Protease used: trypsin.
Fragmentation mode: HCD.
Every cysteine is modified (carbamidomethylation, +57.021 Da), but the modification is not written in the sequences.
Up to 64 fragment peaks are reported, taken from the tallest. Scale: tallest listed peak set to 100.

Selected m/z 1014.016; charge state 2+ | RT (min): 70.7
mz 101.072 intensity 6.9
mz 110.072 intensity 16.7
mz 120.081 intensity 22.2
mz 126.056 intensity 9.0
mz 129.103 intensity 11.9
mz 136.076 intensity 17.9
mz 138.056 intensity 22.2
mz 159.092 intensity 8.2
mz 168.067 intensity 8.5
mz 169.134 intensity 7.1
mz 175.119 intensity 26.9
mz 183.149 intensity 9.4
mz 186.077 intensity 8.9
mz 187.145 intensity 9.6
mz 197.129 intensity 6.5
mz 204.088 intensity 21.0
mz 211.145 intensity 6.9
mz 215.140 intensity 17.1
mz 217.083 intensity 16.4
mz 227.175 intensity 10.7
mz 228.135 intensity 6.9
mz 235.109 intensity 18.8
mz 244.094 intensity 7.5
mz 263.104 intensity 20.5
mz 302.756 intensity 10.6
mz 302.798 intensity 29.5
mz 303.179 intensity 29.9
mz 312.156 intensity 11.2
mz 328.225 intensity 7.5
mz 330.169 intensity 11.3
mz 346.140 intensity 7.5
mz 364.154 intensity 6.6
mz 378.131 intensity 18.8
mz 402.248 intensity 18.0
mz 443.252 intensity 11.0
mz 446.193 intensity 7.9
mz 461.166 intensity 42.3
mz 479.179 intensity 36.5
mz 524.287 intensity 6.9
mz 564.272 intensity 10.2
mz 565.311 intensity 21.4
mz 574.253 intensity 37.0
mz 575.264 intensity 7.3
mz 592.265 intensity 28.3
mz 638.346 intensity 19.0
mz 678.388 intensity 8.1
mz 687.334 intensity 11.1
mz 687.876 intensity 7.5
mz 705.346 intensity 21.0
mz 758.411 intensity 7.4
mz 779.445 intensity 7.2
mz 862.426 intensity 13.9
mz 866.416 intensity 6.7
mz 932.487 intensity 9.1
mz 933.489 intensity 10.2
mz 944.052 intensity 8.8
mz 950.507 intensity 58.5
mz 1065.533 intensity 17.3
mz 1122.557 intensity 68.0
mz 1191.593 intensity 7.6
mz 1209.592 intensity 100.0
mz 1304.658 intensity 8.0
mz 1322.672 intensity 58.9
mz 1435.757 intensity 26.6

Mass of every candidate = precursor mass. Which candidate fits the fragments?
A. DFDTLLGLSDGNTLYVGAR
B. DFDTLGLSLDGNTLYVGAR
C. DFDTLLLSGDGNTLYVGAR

C, namely DFDTLLLSGDGNTLYVGAR.

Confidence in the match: 99%
Peak labels:
120.081	immonium F
136.076	immonium Y
175.119	y1
187.145	int(TL-CO)
197.129	int(TL-H2O)
215.140	int(TL)
217.083	int(DT)
227.175	int(LL)
228.135	int(VGA)
235.109	a2
263.104	b2
303.179	y3
312.156	int(DTL-H2O)
328.225	int(TLL)
330.169	int(DTL)
346.140	int(FDT-H2O)
364.154	int(FDT)
378.131	b3
402.248	y4
443.252	int(DTLL)
461.166	b4-H2O
479.179	b4
564.272	a5
565.311	y5
574.253	b5-H2O
592.265	b5
678.388	y6
687.334	b6-H2O
705.346	b6
779.445	y7
933.489	y9-NH3
950.507	y9
1065.533	y10
1122.557	y11
1209.592	y12
1304.658	y13-H2O
1322.672	y13
1435.757	y14